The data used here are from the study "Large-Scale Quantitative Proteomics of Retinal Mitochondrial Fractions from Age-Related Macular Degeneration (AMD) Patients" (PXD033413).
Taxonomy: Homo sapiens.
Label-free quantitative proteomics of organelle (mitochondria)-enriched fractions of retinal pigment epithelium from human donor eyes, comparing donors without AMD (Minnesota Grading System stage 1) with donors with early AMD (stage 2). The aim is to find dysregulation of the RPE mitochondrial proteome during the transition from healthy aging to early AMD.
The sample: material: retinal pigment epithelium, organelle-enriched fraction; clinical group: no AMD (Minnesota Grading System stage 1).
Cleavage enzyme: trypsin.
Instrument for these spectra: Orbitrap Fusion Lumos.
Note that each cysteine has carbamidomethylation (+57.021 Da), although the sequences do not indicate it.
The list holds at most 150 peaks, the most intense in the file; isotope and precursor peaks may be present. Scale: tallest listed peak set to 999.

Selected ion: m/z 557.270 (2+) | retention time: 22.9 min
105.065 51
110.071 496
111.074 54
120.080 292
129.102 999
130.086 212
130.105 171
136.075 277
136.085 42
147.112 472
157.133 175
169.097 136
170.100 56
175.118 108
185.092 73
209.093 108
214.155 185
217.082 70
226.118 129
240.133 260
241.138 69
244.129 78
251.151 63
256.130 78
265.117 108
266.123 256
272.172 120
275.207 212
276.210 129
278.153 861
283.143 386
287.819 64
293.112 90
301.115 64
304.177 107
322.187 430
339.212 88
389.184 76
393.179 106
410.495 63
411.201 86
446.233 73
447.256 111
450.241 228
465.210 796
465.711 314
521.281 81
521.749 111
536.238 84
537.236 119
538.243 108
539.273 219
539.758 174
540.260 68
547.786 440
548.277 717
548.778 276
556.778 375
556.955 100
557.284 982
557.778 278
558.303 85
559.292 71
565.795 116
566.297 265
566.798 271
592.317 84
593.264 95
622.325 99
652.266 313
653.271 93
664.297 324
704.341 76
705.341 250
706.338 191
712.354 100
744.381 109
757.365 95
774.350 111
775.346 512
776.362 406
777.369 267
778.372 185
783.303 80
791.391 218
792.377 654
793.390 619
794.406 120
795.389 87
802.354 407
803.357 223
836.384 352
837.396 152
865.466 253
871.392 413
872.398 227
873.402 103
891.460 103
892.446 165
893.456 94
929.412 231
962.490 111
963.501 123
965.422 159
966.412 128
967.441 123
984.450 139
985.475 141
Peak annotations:
147.112 y_1+ +K
278.153 y_2+ +M
393.179 y_3+ +D
593.264 y_5+ +AE
664.297 y_6+ +A
929.412 y_8+ +HQ
465.210 y_8++
521.749 y_9++ +L
322.187 b_3+ +ALH
450.241 b_4+ +Q
521.281 b_5+ +A
592.317 b_6+ +A
836.384 b_8+ +ED
129.102 y_1-H2O+
130.086 y_1-NH3+
774.350 y_7-H2O+
304.177 b_3-H2O+
704.341 b_7-NH3+
157.133 a_2+
110.071 imm H
111.074 imm H 13C
130.105 y_1-H2O+ 13C
465.711 y_8++ 13C
Peptide: ALHQAAEDMK
Chance of being right: 99%
Modifications: none | Molecular formula: C46H76N14O16S | Monoisotopic mass: 1112.5284 Da | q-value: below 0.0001 | Protein: Fatty acid desaturase 3 (FADS3, Q9Y5Q0) | Species: Homo sapiens | Observed mass: 1112.525 Da | Order not shown by the fragments: none